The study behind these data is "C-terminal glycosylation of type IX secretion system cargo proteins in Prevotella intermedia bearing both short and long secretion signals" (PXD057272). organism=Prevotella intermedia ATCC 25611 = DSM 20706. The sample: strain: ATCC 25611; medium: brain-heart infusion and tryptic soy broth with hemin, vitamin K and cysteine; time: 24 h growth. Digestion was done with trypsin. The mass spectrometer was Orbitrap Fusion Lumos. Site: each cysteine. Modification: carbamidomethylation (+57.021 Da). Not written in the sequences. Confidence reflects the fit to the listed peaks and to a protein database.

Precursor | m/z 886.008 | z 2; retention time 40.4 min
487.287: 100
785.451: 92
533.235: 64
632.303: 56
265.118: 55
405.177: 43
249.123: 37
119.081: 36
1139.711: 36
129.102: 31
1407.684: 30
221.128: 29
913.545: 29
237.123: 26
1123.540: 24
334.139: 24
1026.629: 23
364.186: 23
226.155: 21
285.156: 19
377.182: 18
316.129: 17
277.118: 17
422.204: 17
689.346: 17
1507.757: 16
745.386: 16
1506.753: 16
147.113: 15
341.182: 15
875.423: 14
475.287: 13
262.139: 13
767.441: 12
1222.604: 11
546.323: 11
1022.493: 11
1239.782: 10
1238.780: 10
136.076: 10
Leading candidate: [+26.0157]-YSGAQVLLKPAAAGTGLK, 0.90
Matched intensity: 56% | Backbone bonds with an ion: 11 of 17 | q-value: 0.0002 | Taxon: Prevotella intermedia | Measured neutral mass: 1770.001 Da | Order not shown by the fragments: Y1-S2, P10-A12, G14-L17
Ions assigned: y1-H2O 129.10 | imm. Y 136.08 | y1 147.11 | internal KP 226.16 | a2 249.12 | b2 277.12 | b3-H2O 316.13 | b3 334.14 | a4 377.18 | b4 405.18 | y5 475.29 | b5 533.24 | y6 546.32 | b6 632.30 | b7 745.39 | y9-H2O 767.44 | y9 785.45 | y10 913.55 | y11 1026.63 | y12 1139.71 | y13 1238.78 | y13 M+1 1239.78